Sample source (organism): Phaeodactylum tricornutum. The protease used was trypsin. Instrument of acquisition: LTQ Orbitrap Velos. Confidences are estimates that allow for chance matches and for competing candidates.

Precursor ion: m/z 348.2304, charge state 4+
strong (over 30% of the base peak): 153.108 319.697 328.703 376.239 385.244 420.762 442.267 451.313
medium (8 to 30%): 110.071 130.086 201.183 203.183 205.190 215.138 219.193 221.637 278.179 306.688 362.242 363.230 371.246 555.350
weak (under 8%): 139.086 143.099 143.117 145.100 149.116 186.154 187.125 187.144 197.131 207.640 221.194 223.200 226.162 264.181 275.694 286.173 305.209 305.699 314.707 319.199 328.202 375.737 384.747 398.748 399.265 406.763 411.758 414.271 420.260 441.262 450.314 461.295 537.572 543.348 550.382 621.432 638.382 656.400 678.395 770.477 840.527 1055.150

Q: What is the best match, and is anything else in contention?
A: (itraq8)-HITLAVK(itraq8)
Est. probability: 98%
Competing matches: -

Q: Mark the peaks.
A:
- immonium H, 110.071
- int(IT-CO), 187.144
- int(IT), 215.138
- b1^2, 221.637
- y1^2, 226.162
- y2^2, 275.694
- b2^2, 278.179
- int(TLA), 286.173
- tag ion, 305.209
- b3-H2O^2, 319.697
- b3^2, 328.703
- b4-H2O^2, 376.239
- b4^2, 385.244
- b5-H2O^2, 411.758
- a1, 414.271
- b5^2, 420.762
- b1, 442.267
- y1, 451.313
- b6-H2O^2, 461.295
- y2, 550.382
- b2, 555.350
- b3-H2O, 638.382
- b3, 656.400
- b5, 840.527